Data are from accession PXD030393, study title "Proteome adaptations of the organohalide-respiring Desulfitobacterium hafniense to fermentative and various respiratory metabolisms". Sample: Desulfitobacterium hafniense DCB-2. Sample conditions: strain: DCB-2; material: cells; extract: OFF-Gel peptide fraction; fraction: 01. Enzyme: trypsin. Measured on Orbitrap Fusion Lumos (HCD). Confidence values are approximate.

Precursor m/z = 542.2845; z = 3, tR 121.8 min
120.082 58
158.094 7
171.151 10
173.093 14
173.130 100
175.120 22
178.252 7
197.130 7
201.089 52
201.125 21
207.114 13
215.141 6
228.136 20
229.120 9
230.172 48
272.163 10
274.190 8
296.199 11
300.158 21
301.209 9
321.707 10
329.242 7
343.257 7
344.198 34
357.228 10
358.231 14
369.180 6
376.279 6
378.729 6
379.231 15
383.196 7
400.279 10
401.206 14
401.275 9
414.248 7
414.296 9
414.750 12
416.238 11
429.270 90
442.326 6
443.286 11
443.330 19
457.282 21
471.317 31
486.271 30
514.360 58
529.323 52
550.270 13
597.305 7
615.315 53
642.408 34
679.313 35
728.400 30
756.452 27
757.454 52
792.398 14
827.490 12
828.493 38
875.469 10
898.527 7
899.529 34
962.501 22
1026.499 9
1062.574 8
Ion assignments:
175.12: y1
274.19: y2
550.27: y4
679.31: y5
792.40: y6
1026.50: y8
201.13: b2
272.16: b3
401.21: b4
158.09: y1-NH3
357.23: y3-CH4SO
486.27: y4-CH4SO
615.32: y5-CH4SO
728.40: y6-CH4SO
875.47: y7-CH4SO
962.50: y8-CH4SO
383.20: b4-H2O
173.13: a2
300.16: internal AEV
120.08: F immonium
Potential peptides:
- SIAEVVSFLEEM(ox)VR (98%)
Calculated mass: 1623.8178 Da; Explained intensity: 36%; Cleavages seen: 9 of 13; Stretches of unproven order: S1-I2, S7-F8, E11-M12